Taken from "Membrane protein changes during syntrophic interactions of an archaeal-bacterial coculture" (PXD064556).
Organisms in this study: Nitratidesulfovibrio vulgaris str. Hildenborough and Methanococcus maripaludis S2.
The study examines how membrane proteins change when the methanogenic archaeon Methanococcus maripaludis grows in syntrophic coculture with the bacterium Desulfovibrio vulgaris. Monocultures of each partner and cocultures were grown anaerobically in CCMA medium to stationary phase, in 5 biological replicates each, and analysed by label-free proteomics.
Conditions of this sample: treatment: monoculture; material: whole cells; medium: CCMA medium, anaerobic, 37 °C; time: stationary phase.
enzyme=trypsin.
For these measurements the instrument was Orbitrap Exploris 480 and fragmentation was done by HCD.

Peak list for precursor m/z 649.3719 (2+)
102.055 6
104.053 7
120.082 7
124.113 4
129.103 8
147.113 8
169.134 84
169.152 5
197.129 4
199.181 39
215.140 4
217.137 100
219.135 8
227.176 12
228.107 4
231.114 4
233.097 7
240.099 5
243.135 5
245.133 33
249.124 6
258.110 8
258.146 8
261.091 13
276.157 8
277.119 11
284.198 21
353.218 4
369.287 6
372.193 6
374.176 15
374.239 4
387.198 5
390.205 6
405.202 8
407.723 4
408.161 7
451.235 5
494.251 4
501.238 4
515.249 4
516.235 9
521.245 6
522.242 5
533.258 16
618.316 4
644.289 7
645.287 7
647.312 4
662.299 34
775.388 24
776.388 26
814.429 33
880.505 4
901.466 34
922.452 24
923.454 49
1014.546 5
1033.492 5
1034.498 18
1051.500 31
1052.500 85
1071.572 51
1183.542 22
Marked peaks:
| m/z | ion |
|---|---|
| 102.06 | Imm-E |
| 129.10 | y1-H2O |
| 147.11 | y1 |
| 199.18 | a2 |
| 227.18 | b2 |
| 258.15 | internal GIS |
| 284.20 | b3 |
| 374.24 | y3 |
| 407.72 | y7 2+ |
| 451.24 | y8 2+ |
| 618.32 | y5 |
| 814.43 | y7 |
| 901.47 | y8 |
| 1014.55 | y9 |
| 1071.57 | y10 |
Candidate sequences:
  IIGISPVEDNLK (0.99)
Monoisotopic mass: 1296.7289 Da
Taxon: Methanococcus maripaludis
Observed mass: 1296.729 Da
Order taken from the database: P6-V7, E8-D9, N10-L11
Probable co-eluting peptide: LMEFIEQEEK [z=2] - b2 245.13, y2 276.16, b3 374.18, y3 405.20, b4 521.25, y4 533.26, y5 662.30, y6 775.39, y7 922.45, y8 1051.50